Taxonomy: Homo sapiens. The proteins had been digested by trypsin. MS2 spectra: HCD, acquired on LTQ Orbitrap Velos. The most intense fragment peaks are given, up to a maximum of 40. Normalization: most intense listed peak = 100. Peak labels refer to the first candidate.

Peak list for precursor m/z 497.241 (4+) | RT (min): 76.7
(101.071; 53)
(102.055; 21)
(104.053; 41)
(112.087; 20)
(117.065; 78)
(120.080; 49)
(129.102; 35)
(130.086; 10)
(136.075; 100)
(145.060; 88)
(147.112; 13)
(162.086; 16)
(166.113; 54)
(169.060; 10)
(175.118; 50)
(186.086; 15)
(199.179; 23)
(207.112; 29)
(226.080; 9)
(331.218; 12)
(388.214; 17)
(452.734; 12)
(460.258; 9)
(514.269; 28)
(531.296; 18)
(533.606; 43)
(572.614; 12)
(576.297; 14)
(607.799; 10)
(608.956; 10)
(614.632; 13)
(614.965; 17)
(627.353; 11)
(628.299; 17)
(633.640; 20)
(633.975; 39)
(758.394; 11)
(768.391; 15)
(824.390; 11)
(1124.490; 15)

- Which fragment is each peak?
  - 175.118: y1 +R
- 331.218: y2 +R
- 166.113: y2²⁺
- 460.258: y3 +E
- 531.296: y4 +A
- 388.214: y6²⁺ +ML
- 452.734: y7²⁺ +E
- 607.799: y9²⁺ +FY
- 533.606: y12³⁺ +IRD
- 614.632: y14³⁺ +QD
- 633.640: y15³⁺ +G
- 145.060: b2 +SG
- 514.269: y4-NH3
- 627.353: y5-NH3
- 758.394: y6-NH3
- 117.065: a2
- 186.086: int. GQ
- 101.071: Q immonium
- 102.055: E immonium
- 104.053: M immonium
- 112.087: R-NH3 immonium
- 120.080: F immonium
- 136.075: Y immonium
- 614.965: y14³⁺ isotope
- 633.975: y15³⁺ isotope

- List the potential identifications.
  SGQDIRDFYEMLAERR
Confidence: near certain
Other candidates: none

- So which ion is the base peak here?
  Ion: Y immonium. m/z: 136.075. Corresponds to the immonium ion of tyrosine.

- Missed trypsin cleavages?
  missed=2; after R6 and R15.